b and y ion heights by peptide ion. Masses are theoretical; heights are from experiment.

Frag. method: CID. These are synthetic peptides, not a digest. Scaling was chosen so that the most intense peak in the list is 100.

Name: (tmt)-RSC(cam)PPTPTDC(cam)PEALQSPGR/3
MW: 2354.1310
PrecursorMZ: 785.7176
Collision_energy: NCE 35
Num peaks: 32
329.193 2 y3
365.697 2 b4^2
386.271 1 b1
414.223 3 b5^2
416.225 4 y4
464.747 8 b6^2
477.754 3 y9^2
544.284 5 y5
563.797 4 b8^2
621.311 100 b9^2
633.334 4 b3
657.368 6 y6
701.326 14 b10^2
714.333 4 y13^2
728.405 9 y7
749.853 1 b11^2
764.857 2 y14^2
814.374 8 b12^2
849.893 4 b13^2
857.448 3 y8
861.909 4 y16^2
906.435 5 b14^2
928.487 8 b6
954.500 19 y9
970.464 7 b15^2
1013.980 3 b16^2
1091.017 2 b18^2
1114.531 30 y10
1229.558 3 y11
1241.615 3 b9
1330.606 1 y12
1427.658 5 y13

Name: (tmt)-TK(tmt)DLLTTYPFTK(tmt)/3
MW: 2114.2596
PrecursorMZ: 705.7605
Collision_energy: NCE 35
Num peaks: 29
361.226 11 y4^2
376.276 8 y1
402.255 33 b3^2
442.758 8 y5^2
458.797 9 b4^2
477.323 14 y2
515.339 20 b5^2
543.805 3 y7^2
565.863 21 b6^2
616.387 52 b7^2
624.392 10 y3
688.476 50 b2
697.918 25 b8^2
721.445 100 y4
746.445 3 b9^2
803.503 1 b3
819.979 7 b10^2
870.503 4 b11^2
884.508 11 y5
893.032 1 y11^2
916.587 1 b4
985.556 5 y6
1029.671 2 b5
1086.603 8 y7
1130.719 1 b6
1199.687 2 y8
1231.766 2 b7
1312.771 5 y9
1394.830 4 b8

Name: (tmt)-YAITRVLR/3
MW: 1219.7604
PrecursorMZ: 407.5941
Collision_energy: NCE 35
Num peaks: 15
175.119 34 y1
272.190 4 y4^2
288.203 19 y2
322.714 5 y5^2
379.256 4 y6^2
387.271 62 y3
393.234 95 b1
414.774 15 y7^2
417.755 55 b5^2
464.271 100 b2
467.290 41 b6^2
523.832 92 b7^2
577.355 49 b3
644.420 1 y5
678.402 8 b4

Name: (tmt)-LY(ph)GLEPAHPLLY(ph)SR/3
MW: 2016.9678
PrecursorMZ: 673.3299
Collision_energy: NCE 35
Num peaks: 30
262.151 2 y2
343.254 5 b1
414.704 10 y6^2
483.234 11 y7^2
505.181 7 y3
518.752 5 y8^2
567.279 50 y9^2
586.284 10 b2
595.794 34 b8^2
618.265 12 y4
631.800 5 y10^2
643.305 15 b3
644.320 14 b9^2
688.342 2 y11^2
700.862 6 b10^2
716.853 3 y12^2
731.349 9 y5
756.389 11 b4
757.404 10 b11^2
828.402 100 y6
838.368 3 y13^2
878.919 2 b12^2
885.432 60 b5
922.435 2 b13^2
965.460 4 y7
982.485 1 b6
1036.498 2 y8
1053.522 34 b7
1133.550 2 y9
1190.581 6 b8

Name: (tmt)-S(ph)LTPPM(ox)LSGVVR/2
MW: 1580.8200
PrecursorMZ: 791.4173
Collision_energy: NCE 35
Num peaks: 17
397.169 8 b1
430.277 5 y4
486.271 3 y9^2
510.253 1 b2
517.309 4 y5
593.337 85 y11^2
611.300 6 b3
630.393 3 y6
777.429 2 y7
874.482 3 y8
952.441 1 b6
971.534 100 y9
1065.525 2 b7
1072.582 13 y10
1185.666 11 y11
1308.647 4 b10
1407.716 3 b11

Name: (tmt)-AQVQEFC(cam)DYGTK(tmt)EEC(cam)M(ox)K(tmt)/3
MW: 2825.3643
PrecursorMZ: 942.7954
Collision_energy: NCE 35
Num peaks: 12
376.276 12 y1
656.393 12 b4
785.435 25 b5
810.412 88 y9^2
1008.001 25 b13^2
1021.475 12 y12^2
1072.522 25 b14^2
1085.997 12 y13^2
1150.026 12 y14^2
1199.560 12 y15^2
1207.562 100 b8
1263.589 12 y16^2

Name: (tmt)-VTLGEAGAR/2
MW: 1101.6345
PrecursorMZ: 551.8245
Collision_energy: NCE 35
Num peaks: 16
175.119 15 y1
187.611 4 y4^2
303.178 2 y3
329.239 27 b1
374.215 91 y4
387.709 1 y8^2
430.286 19 b2
503.257 4 y5
560.279 16 y6
600.392 14 b4
673.363 17 y7
729.434 100 b5
774.410 77 y8
800.472 21 b6
857.493 27 b7
928.530 28 b8

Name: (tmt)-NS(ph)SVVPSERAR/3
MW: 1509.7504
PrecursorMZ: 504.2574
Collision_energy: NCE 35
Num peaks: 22
175.119 17 y1
201.632 9 y3^2
246.156 3 y2
266.154 11 y4^2
309.670 2 y5^2
344.213 3 b1
358.196 63 y6^2
402.257 4 y3
407.730 49 y7^2
457.264 13 y8^2
511.211 4 b2
531.300 4 y4
584.280 4 y10^2
598.244 4 b3
618.332 7 y5
633.308 16 b9^2
668.827 15 b10^2
697.312 16 b4
715.385 16 y6
796.380 100 b5
893.433 3 b6
980.465 2 b7

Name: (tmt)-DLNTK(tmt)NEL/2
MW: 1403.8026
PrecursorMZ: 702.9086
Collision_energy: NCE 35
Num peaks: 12
345.197 20 b1
458.281 7 b2
515.818 16 b5^2
530.814 1 y7^2
572.324 30 b3
572.840 15 b6^2
637.361 100 b7^2
673.372 6 b4
732.445 6 y4
833.493 9 y5
947.536 16 y6
1060.620 23 y7